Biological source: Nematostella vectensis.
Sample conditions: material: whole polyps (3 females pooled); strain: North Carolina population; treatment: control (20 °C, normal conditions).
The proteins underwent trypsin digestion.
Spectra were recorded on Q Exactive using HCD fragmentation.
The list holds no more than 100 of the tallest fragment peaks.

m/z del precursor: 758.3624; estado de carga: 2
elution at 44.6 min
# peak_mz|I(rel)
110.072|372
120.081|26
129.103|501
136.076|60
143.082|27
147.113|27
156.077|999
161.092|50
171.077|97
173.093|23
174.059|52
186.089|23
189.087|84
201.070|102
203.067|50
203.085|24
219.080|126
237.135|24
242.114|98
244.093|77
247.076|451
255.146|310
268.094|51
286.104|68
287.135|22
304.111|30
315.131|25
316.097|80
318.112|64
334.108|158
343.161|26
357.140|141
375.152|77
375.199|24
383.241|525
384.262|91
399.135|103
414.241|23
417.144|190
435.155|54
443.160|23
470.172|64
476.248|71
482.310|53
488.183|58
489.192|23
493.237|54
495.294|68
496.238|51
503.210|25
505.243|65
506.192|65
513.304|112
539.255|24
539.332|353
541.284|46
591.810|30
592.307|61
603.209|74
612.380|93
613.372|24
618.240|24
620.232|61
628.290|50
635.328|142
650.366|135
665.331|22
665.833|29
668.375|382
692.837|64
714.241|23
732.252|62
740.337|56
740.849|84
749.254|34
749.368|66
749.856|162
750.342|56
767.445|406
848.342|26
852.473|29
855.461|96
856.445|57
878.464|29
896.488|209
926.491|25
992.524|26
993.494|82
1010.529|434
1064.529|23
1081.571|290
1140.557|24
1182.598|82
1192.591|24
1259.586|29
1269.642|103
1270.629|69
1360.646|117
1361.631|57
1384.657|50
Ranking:
1. MDSTANEVEGVKVH: very strong
Elemental formula: C62H102N18O24S | Error: +4.4 ppm | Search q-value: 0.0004 | Source protein: Protein disulfide-isomerase (NEMVEDRAFT_v1g118540, A7SHH5) | Precursor neutral mass: 1514.710 Da | Cleavage: one end was not made by the enzyme
Peak assignments:
immonium H	110.072
y1	156.077
ST-28 internal	161.092
ST-18 internal	171.077
TA internal	173.093
AN internal	186.089
ST internal	189.087
DS internal	203.067
a2	219.080
y2-18	237.135
NE internal	244.093
b2	247.076
y2	255.146
TAN internal	287.135
ANE internal	315.131
b3-18	316.097
b3	334.108
NEV internal	343.161
DSTA internal	375.152
y3	383.241
GVKV internal	384.262
b4-18	417.144
b4	435.155
y4	482.310
b5-18	488.183
b5	506.192
y5	539.332
y10^2	541.284
y11^2	591.810
b6-17	603.209
b6	620.232
y12^2	635.328
y6-18	650.366
y6	668.375
y13^2	692.837
b7-17	732.252
y7	767.445
b8	848.342
y8	896.488
y9-18	992.524
y9-17	993.494
y9	1010.529
y10	1081.571
y12	1269.642
b13	1360.646